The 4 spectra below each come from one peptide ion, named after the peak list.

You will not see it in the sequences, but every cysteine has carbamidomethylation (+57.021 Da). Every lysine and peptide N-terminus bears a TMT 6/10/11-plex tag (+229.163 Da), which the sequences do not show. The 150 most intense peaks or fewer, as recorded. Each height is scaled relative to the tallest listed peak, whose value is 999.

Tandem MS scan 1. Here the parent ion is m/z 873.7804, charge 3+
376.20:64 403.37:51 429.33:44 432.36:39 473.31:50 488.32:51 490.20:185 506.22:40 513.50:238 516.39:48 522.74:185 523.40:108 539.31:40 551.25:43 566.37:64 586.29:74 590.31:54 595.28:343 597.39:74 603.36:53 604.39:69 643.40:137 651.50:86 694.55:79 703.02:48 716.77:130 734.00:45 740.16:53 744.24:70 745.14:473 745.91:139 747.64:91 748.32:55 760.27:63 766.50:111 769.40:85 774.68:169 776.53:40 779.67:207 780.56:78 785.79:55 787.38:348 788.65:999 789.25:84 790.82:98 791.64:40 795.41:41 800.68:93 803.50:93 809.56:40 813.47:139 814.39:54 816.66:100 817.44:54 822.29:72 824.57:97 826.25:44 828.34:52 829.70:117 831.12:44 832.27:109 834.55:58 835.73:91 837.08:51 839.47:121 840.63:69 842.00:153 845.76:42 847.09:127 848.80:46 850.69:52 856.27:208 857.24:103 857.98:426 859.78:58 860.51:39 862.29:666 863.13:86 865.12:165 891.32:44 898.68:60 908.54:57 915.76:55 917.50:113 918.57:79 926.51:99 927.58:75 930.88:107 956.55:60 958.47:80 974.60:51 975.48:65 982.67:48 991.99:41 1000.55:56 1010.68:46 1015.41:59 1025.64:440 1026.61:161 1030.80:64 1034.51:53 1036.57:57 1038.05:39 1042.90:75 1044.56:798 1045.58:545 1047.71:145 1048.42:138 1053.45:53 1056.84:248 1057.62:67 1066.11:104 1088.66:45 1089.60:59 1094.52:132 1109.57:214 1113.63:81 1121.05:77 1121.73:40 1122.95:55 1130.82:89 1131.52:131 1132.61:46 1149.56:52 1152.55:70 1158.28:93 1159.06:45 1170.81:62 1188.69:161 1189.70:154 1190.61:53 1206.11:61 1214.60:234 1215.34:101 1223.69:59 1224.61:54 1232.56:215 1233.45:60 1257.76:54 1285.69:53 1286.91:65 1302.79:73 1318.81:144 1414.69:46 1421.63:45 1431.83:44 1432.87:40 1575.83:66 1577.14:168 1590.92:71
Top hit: DQVLQLVYENGSPCPSLSDLR (99%)
Peak identities: 473.31 is b2+; 490.20 is y4+; 522.74 is y9++; 566.37 is y10++; 595.28 is y11++; 603.36 is y5+; 716.77 is y13++ or b10++; 745.14 is b11++; 769.40 is y7-H2O+; 779.67 is b12-H2O++; 787.38 is y7+; 788.65 is b12++; 813.47 is b5+; 814.39 is b5+ iso1; 926.51 is b6+; 927.58 is b6+ iso1; 1025.64 is b7+; 1026.61 is b7+ iso1; 1044.56 is y9+; 1045.58 is y9+ iso1; 1131.52 is y10+; 1132.61 is y10+ iso1; 1188.69 is b8+; 1431.83 is b10+; 1432.87 is b10+ iso1; 1575.83 is b12+

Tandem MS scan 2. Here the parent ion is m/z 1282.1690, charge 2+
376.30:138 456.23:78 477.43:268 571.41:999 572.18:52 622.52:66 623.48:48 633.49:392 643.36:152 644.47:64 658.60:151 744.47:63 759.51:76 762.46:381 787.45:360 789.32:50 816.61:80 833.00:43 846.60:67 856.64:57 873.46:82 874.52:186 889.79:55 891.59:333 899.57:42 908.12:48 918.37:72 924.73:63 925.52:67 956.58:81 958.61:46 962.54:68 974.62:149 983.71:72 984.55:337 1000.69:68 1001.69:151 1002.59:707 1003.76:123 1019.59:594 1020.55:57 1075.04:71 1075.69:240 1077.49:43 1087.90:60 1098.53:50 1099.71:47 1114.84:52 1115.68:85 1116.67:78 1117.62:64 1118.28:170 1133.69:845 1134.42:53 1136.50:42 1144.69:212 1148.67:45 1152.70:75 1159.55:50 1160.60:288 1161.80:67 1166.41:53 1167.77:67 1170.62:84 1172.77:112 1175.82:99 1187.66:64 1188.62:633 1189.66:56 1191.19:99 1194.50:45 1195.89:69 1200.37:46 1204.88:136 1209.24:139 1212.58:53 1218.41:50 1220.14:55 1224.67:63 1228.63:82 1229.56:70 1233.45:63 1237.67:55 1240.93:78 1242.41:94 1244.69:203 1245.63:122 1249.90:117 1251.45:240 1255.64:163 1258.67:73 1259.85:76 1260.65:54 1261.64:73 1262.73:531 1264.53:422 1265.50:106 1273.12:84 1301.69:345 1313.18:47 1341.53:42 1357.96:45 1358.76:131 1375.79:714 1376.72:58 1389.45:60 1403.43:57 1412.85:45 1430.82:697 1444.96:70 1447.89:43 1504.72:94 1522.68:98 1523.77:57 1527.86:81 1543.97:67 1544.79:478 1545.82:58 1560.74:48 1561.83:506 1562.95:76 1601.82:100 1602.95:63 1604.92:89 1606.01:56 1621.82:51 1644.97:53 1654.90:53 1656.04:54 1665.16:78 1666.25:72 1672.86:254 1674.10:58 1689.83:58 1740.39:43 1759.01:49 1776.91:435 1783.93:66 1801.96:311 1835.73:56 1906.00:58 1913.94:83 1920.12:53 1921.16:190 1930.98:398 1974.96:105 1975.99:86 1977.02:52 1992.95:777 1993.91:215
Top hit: LLDSESQWLENGAEEGVTK (99%)
Peak identities: 376.30 is y1+; 477.43 is y2+; 571.41 is b3+; 633.49 is y4+; 658.60 is b4+; 744.47 is y5-H2O+; 759.51 is a5+; 762.46 is y5+; 787.45 is b5+; 846.60 is a6+; 856.64 is b6-H2O+; 873.46 is y6-H2O+; 874.52 is b6+; 891.59 is y6+; 962.54 is y7+; 974.62 is a7+; 984.55 is b7-H2O+; 1002.59 is b7+; 1003.76 is b7+ iso1; 1019.59 is y8+; 1020.55 is y8+ iso1; 1115.68 is y9-H2O+; 1133.69 is y9+; 1160.60 is a8+; 1170.62 is b8-H2O+; 1188.62 is b8+; 1189.66 is b8+ iso1; 1244.69 is y10-H2O+; 1262.73 is y10+; 1273.12 is prec-H2O++; 1301.69 is b9+; 1358.76 is y11-NH3+; 1375.79 is y11+; 1376.72 is y11+ iso1; 1412.85 is b10-H2O+; 1430.82 is b10+; 1527.86 is b11-NH3+; 1544.79 is b11+; 1545.82 is b11+ iso1; 1561.83 is y12+; 1562.95 is y12+ iso1; 1601.82 is b12+; 1602.95 is b12+ iso1; 1654.90 is b13-H2O+; 1656.04 is b13-H2O+ iso1; 1672.86 is b13+; 1689.83 is y13+; 1759.01 is y14-H2O+; 1776.91 is y14+; 1783.93 is b14-H2O+; 1801.96 is b14+; 1906.00 is y15+; 1913.94 is b15-NH3+; 1930.98 is b15+; 1974.96 is y16-H2O+; 1992.95 is y16+; 1993.91 is y16+ iso1

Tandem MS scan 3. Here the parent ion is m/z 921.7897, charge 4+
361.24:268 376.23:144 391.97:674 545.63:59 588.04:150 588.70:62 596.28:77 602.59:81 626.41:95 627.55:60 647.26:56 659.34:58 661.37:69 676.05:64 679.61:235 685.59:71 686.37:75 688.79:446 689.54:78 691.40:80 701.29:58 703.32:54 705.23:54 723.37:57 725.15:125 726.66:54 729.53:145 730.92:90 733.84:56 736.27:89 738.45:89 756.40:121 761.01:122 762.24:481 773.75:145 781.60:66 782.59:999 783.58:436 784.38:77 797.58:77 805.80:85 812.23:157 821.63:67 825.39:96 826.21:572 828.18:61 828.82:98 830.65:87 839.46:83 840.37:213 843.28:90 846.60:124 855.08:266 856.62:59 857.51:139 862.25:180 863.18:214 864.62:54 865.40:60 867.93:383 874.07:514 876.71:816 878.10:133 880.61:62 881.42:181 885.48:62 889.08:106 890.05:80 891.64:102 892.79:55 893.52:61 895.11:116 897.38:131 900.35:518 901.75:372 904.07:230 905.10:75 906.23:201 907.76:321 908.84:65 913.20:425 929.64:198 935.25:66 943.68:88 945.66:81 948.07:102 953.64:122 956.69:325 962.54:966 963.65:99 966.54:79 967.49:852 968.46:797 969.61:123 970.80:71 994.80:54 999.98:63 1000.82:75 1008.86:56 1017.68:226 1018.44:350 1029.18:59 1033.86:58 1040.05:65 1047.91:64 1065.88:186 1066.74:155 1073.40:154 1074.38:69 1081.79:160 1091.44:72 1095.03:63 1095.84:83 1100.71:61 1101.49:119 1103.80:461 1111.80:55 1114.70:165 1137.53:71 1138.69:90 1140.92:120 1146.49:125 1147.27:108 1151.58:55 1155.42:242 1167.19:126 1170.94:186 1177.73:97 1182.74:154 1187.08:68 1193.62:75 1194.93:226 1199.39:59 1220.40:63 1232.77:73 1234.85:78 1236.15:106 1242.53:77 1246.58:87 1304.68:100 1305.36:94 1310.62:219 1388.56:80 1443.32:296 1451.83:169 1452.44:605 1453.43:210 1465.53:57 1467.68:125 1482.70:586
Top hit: KLSSAEETAFQTPKPSQTPSVPPLVK (99%)
Peak identities: 376.23 is y1+; 391.97 is y5++; 602.59 is b7++; 685.59 is y4+; 688.79 is b9++; 762.24 is b10++; 782.59 is y5+; 783.58 is y5+ iso1; 826.21 is b11++; 856.62 is b4-H2O+; 857.51 is b4-NH3+; 864.62 is y6-NH3+; 874.07 is b18+++; 876.71 is b12++; 881.42 is y6+; 945.66 is b5+; 967.49 is y14++; 1017.68 is y15++; 1065.88 is y8+; 1066.74 is y8+ iso1; 1081.79 is y16++; 1103.80 is b14++; 1155.42 is y17++; 1304.68 is b8+; 1310.62 is b18++; 1451.83 is b21++

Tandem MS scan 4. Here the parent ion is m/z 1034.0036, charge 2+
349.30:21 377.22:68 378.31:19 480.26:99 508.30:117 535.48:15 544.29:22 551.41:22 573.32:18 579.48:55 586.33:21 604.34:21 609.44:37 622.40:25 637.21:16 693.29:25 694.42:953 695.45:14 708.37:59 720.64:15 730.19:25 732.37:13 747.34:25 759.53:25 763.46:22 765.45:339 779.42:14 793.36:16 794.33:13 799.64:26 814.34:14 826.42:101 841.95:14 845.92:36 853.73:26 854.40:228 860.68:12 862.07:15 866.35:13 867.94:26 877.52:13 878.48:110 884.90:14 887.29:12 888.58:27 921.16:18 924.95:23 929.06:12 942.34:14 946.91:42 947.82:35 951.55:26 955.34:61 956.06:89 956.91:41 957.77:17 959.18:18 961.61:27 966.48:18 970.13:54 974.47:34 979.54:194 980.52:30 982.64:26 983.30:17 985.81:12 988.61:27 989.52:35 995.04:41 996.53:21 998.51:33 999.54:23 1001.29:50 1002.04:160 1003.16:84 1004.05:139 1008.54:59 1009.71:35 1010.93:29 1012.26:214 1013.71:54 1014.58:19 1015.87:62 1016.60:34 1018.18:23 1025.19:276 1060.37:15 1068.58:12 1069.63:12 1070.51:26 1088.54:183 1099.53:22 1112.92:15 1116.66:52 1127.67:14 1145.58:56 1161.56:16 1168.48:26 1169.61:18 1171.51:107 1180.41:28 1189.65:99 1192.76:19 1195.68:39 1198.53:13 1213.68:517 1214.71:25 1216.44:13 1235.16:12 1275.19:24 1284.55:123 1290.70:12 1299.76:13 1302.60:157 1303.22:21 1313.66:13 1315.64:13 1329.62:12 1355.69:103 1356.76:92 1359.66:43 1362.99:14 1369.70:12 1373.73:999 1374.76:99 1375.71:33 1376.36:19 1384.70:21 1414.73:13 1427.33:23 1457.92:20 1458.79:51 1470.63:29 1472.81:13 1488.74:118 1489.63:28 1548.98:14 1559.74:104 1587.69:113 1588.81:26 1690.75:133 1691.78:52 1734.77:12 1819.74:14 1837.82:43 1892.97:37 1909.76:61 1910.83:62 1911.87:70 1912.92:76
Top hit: FMADCPHTIGVEFGTR (99%)
Peak identities: 349.30 is a1+; 377.22 is b1+; 378.31 is b1+ iso1; 480.26 is y4+ or a2+; 508.30 is b2+; 551.41 is a3+; 579.48 is b3+; 609.44 is y5+; 694.42 is b4+; 695.45 is b4+ iso1; 708.37 is y6+; 747.34 is y7-H2O+; 765.45 is y7+; 826.42 is a5+; 845.92 is y15++; 854.40 is b5+; 878.48 is y8+; 951.55 is b6+; 961.61 is y9-H2O+; 979.54 is y9+; 980.52 is y9+ iso1; 1025.19 is prec-H2O++; 1070.51 is b7-H2O+; 1088.54 is b7+; 1099.53 is y10-NH3+; 1116.66 is y10+; 1171.51 is b8-H2O+; 1189.65 is b8+; 1195.68 is y11-H2O+; 1213.68 is y11+; 1214.71 is y11+ iso1; 1284.55 is b9-H2O+; 1302.60 is b9+; 1355.69 is y12-H2O+; 1356.76 is y12-H2O+ iso1; 1359.66 is b10+; 1373.73 is y12+; 1374.76 is y12+ iso1; 1458.79 is b11+; 1470.63 is y13-H2O+; 1488.74 is y13+; 1489.63 is y13+ iso1; 1559.74 is y14+; 1587.69 is b12+; 1588.81 is b12+ iso1; 1690.75 is y15+; 1691.78 is y15+ iso1; 1892.97 is b15+

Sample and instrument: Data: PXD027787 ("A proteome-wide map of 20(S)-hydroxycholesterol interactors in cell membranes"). Organism(s): Mus musculus. Conditions of this sample: strain: NIH3T3; material: cell lysate; extract: biotinylated 20(S)-hydroxycholesterol probe pulldown; method: TMT6plex labelling, real-time search. The proteins had been digested by trypsin. Fragmented by CID. Fragment m/z values are accurate only to about 0.5.